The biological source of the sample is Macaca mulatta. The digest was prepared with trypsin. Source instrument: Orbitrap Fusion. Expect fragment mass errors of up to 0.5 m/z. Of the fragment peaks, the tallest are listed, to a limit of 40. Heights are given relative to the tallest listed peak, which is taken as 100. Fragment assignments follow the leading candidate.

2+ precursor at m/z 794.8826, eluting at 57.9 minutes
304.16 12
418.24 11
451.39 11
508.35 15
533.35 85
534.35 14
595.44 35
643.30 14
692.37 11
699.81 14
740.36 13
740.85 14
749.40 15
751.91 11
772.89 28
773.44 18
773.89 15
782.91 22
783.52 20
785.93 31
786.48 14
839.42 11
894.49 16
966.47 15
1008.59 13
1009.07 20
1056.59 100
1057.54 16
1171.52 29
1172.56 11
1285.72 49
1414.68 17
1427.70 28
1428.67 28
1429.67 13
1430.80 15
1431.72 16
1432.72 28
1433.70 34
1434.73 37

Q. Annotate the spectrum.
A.
304.16 y2 +ER
692.37 y6
839.42 y7 +F
1056.59 y9 +GC[+57.0215]
1171.52 y10 +D
418.24 b1 +[+304.2071]-L
533.35 b2 +D
1285.72 b9
1414.68 b10 +E
966.47 b6-H2O
785.93 precursor-H2O^2+
534.35 b2 13C
1057.54 y9 13C
1172.56 y10 13C

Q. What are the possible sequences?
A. [+304.2071]-LDGC[+57.0215]FSTAEER [0.99]

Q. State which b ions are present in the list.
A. b1, b2, b9 and b10.

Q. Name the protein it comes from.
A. Alpha-galactosidase (EGK_03105, G7N431), residues 155 to 165; number of other genes with the same peptide: 1.

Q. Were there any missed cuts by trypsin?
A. The peptide contains none.